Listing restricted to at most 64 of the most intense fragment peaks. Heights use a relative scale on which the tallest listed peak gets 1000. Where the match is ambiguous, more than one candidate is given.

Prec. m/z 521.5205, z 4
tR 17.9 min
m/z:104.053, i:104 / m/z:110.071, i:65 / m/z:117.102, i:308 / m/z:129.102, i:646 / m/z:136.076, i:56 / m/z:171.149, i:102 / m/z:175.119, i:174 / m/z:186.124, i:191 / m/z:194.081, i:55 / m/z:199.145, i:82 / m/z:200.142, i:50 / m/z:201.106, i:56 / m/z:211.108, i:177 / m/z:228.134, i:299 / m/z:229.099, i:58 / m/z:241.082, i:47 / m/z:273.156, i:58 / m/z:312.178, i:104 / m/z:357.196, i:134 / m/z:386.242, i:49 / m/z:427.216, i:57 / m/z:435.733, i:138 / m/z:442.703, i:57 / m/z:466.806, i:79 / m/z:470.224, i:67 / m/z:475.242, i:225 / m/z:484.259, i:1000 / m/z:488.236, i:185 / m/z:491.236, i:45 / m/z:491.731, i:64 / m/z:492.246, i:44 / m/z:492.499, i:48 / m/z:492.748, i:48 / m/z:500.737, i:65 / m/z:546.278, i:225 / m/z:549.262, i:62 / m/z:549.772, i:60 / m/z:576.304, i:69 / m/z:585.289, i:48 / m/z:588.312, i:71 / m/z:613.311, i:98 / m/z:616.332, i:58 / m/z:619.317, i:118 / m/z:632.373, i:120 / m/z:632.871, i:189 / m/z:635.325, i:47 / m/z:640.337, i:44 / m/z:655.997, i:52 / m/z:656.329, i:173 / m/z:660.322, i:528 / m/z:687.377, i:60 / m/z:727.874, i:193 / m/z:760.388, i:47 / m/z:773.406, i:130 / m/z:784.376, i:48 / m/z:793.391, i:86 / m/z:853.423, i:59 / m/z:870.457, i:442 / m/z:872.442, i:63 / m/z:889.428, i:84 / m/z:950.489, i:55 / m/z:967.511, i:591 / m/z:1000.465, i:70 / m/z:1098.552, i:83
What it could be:
* VQESGKPMKMPPLNAYHR 0.99
Bonds covered: 12 of 17 | Precursor neutral mass: 2082.053 Da | Residues the ladder does not order: V1-Q2, S4-K6, P7-K9
Marked peaks:
mz,ion
104.053,immonium M
110.071,immonium H
136.076,immonium Y
175.119,y1
186.124,GK internal
200.142,a2
201.106,PM-CO internal
211.108,b2-NH3
228.134,b2
229.099,PM internal
273.156,SGK internal
312.178,y2
357.196,KPM internal
427.216,y7-NH3++
435.733,y7++
475.242,y3
484.259,y8++
488.236,PMKM internal
546.278,y4
576.304,y15+++
585.289,PMKMP internal
619.317,y16+++
660.322,y5
727.874,y12++
760.388,b14-H2O++
773.406,y6
870.457,y7
950.489,y8-NH3
967.511,y8
1098.552,y9

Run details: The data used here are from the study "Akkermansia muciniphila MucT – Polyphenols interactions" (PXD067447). Biological source: Akkermansia muciniphila ATCC BAA-835. Sample conditions: strain: MucT (ATCC BAA-835); material: cells; medium: basal medium; treatment: vehicle control; time: 21 h. Proteolytic enzyme: trypsin. Data were collected with HCD fragmentation on Orbitrap Exploris 480.